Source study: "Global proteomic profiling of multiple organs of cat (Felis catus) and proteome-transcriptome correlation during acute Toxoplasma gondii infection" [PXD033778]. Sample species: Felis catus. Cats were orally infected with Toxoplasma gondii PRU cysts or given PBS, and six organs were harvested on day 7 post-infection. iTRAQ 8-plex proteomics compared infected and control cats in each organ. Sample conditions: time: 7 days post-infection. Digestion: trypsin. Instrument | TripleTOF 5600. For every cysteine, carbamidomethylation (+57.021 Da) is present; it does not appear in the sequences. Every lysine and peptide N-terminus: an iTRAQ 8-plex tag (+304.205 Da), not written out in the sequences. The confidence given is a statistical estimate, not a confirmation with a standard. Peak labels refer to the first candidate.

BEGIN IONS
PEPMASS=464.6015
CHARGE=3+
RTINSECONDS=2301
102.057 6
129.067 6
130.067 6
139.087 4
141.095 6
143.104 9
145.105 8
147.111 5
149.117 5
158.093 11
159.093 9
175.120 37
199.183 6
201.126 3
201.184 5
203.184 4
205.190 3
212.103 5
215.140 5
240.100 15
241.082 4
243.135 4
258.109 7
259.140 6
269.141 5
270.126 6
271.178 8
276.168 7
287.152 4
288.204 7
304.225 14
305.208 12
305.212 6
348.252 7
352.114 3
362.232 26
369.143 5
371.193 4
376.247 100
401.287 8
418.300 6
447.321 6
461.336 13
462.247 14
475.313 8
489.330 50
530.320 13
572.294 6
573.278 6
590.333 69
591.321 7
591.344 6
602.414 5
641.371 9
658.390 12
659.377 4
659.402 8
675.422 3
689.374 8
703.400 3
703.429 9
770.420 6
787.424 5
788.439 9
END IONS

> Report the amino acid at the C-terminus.
Arginine [R].

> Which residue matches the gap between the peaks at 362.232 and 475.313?
A residue mass of 113.084, that of leucine or isoleucine (L/I), matches the observed gap of 113.081.

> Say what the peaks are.
mz,ion
175.120,y1
276.168,y2
462.247,y3
689.374,y5
362.232,b1
475.313,b2
703.429,b4
158.093,y1-NH3
259.140,y2-NH3
572.294,y4-H2O
573.278,y4-NH3
447.321,a2
159.093,W immonium
305.212,whole tag

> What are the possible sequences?
GLDLVQWTR
Assignment confidence: 0.99

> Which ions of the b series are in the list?
b1, b2 and b4.

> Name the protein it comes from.
O-acyltransferase (SOAT2, A0ABI8AN45), residues 33 to 41.

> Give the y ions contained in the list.
y1, y2, y3 and y5.

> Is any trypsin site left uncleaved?
Count: 0.